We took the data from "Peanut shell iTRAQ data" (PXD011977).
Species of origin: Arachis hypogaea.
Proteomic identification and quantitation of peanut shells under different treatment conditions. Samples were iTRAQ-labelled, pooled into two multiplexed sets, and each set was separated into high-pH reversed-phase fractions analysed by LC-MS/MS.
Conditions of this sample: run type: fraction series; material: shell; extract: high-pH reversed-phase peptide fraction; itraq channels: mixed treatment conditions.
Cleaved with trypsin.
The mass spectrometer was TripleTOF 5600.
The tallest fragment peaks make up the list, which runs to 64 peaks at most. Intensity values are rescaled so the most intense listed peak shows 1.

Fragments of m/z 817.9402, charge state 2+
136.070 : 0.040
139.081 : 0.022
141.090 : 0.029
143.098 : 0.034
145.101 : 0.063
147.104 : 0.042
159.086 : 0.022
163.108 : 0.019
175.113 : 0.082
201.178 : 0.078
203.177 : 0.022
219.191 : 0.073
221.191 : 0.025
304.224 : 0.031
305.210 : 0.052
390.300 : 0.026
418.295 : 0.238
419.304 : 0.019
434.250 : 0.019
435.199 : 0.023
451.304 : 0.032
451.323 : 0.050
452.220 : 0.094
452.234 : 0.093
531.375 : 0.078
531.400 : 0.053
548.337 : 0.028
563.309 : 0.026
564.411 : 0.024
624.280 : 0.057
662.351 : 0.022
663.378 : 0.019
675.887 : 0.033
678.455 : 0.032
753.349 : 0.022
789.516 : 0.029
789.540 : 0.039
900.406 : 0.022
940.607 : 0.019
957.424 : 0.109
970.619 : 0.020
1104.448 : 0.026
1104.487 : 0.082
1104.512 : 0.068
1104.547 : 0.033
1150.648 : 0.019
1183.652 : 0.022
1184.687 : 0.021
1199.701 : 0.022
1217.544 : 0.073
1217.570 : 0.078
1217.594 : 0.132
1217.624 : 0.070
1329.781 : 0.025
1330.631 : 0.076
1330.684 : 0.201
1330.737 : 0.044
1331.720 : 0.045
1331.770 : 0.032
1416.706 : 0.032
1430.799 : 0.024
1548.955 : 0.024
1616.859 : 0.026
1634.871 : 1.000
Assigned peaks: a1 at 390.30; b1 at 418.30; y3-NH3 at 435.20; y3 at 452.22; b2 at 531.38; y5 at 624.28; b3 at 678.46; y7 at 900.41; y8 at 957.42; y9 at 1104.49; b8 at 1183.65; y10 at 1217.57; p at 1634.87
First choice: [iTRAQ8plex]-LLFGFEGDNYR, high, 99%
Formula: C69[13C]7H111N18[15N]O21
Monoisotopic mass: 1633.8407 Da
Precursor mass error: +15.4 ppm
Share of listed intensity explained: 46%
Bonds covered: 6 of 10
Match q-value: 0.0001
Protein: NADH:ubiquinone oxidoreductase intermediate-associated protein 30 domain-containing protein (Ahy_B10g106561, A0A444XBU1)
Location: 249-259
Precursor neutral mass: 1633.866 Da
Stretches of unproven order: F5-E6, G7-D8, N9-R11